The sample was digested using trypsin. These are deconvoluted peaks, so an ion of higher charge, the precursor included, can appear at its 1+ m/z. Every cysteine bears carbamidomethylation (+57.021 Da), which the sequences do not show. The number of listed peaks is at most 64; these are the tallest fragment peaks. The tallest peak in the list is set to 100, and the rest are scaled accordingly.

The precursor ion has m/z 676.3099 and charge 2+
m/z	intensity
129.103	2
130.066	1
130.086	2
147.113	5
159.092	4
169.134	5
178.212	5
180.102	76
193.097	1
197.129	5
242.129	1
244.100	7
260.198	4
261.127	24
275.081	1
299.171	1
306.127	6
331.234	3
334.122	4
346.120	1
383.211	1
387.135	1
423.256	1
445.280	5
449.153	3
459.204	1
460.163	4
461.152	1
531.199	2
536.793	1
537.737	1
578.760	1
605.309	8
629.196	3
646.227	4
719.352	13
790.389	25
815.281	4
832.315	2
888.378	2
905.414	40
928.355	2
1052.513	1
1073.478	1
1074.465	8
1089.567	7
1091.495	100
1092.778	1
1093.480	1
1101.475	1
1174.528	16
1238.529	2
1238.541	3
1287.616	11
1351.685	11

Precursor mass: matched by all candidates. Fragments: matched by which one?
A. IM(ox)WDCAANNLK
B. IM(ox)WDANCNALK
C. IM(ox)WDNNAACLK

Best fit: B

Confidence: almost certain
Ions assigned:
1091.495 y9
905.414 y8
790.389 y7
261.127 b2
1174.528 y10-64
719.352 y6
1074.465 y9-17
605.309 y5
306.127 internal-M(ox)W-28
147.113 y1
445.280 y4
197.129 b2-64
334.122 internal-M(ox)W
159.092 imm W
460.163 internal-ANCN
260.198 y2
449.153 internal-M(ox)WD
331.234 y3
1238.529 y10
129.103 y1-18
130.086 y1-17
346.120 internal-ANC
537.737 y9-17^2
1073.478 y9-18
275.081 internal-NC
299.171 internal-NAL
383.211 b3-64
459.204 internal-CNAL